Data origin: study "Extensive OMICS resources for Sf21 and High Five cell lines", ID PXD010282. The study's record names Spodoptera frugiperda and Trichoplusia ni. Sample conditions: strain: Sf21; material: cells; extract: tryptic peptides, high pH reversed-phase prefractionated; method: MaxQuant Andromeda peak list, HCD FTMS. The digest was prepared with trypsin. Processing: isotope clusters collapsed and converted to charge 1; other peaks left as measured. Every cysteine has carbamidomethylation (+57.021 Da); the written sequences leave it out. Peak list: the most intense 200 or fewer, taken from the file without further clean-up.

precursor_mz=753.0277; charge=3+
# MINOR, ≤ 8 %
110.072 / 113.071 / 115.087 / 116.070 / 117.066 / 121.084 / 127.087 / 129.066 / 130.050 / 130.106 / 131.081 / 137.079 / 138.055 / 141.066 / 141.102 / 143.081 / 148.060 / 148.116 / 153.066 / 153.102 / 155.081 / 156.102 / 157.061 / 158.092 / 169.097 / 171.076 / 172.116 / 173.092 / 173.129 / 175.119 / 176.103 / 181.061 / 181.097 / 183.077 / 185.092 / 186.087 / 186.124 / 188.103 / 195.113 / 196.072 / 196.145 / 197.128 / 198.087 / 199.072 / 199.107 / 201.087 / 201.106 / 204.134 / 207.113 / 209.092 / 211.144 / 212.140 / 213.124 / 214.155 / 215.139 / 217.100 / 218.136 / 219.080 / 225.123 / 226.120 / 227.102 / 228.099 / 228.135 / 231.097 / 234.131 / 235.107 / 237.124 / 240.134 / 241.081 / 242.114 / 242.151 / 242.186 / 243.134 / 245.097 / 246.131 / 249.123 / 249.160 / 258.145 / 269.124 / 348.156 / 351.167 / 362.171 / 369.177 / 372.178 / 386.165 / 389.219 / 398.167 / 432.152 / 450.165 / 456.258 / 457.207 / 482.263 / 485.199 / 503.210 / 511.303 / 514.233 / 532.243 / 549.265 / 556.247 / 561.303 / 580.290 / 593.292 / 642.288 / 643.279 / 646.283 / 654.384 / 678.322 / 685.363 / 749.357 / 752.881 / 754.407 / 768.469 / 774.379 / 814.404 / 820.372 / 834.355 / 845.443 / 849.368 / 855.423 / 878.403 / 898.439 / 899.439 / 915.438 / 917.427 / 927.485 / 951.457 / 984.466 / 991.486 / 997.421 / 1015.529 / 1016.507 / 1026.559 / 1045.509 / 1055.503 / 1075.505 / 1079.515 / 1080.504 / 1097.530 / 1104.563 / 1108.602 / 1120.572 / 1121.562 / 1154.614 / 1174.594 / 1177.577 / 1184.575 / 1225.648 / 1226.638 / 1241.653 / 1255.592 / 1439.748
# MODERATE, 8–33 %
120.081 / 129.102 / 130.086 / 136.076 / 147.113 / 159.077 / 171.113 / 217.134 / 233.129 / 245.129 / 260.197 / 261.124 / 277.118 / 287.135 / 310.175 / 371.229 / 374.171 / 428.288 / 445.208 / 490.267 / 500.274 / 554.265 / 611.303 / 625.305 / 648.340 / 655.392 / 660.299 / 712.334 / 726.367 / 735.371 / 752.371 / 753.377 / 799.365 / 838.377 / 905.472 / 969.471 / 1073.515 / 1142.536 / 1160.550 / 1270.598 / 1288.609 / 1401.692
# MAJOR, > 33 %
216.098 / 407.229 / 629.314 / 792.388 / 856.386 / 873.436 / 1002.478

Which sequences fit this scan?
KELEEPFEASQIGSSAM(ox)PYK
Est. probability: 99%
Could also be: none

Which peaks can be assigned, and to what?
immonium F at 120.081, immonium F isotope at 121.084, y1-H2O at 129.102, y1-NH3 at 130.086, y1-H2O isotope at 130.106, internal AS-CO at 131.081, immonium Y at 136.076, immonium Y isotope at 137.079, internal AS-H2O at 141.066, y1 at 147.113, y1 isotope at 148.116, internal AS at 159.077, internal IG at 171.113, internal IG isotope at 172.116, internal EA-CO at 173.092, internal EA-H2O at 183.077, internal SQ-CO at 188.103, internal SQ-H2O at 198.087, internal EP-CO at 199.107, internal EA at 201.087, internal EP-H2O at 209.092, internal QI-CO at 214.155, internal EL-CO at 215.139, internal SQ at 216.098, internal M(ox)P-CO at 217.100, internal PF-CO at 217.134, internal PF-CO isotope at 218.136, internal AM(ox) at 219.080, internal EL-H2O at 225.123, internal EP at 227.102, internal PY-CO at 233.129, internal PY-CO isotope at 234.131, b2-H2O at 240.134, internal QI at 242.151, internal EL at 243.134, internal M(ox)P at 245.097, internal PF at 245.129, internal PF isotope at 246.131, internal FE-CO at 249.123, b2 at 258.145, internal PY at 261.124, y4-NH3++ at 269.124, internal FE at 277.118, internal ASQ at 287.135, y2 at 310.175, y6-NH3++ at 348.156, b3 at 371.229, internal ELE at 372.178, internal EPF at 374.171, y3-H2O at 389.219, y3 at 407.229, internal PFEA at 445.208, b4-H2O at 482.263, y4-CH4SO at 490.267, b4 at 500.274, internal PFEAS at 532.243, y10++ at 549.265, y4 at 554.265, y5-CH4SO at 561.303, b5-H2O at 611.303, y5 at 625.305, b5 at 629.314, internal PFEASQ at 660.299, y6 at 712.334, b6 at 726.367, y7-CH4SO at 735.371, y8-CH4SO at 792.388, y7 at 799.365, y8-H2O at 838.377, a7 at 845.443, b7-H2O at 855.423, y8 at 856.386, b7 at 873.436, y9-CH4SO at 905.472, y9-H2O at 951.457, y9 at 969.471, b8-H2O at 984.466, b8 at 1002.478, b9-H2O at 1055.503, b9 at 1073.515, y10-H2O at 1079.515, y10-NH3 at 1080.504, y10 at 1097.530, b10-H2O at 1142.536, b10 at 1160.550, y12 at 1255.592, b11-H2O at 1270.598, b11 at 1288.609, b12 at 1401.692

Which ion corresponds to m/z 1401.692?
For m/z 1401.692, the assignment is b12: the first 12 residues (KELEEPFEASQI), charge 1+.

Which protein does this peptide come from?
Adenylosuccinate lyase (LOC118264822, A0A9R0EGT9, Spodoptera frugiperda), residues 281 to 300 (other genes whose proteins hold it: 1).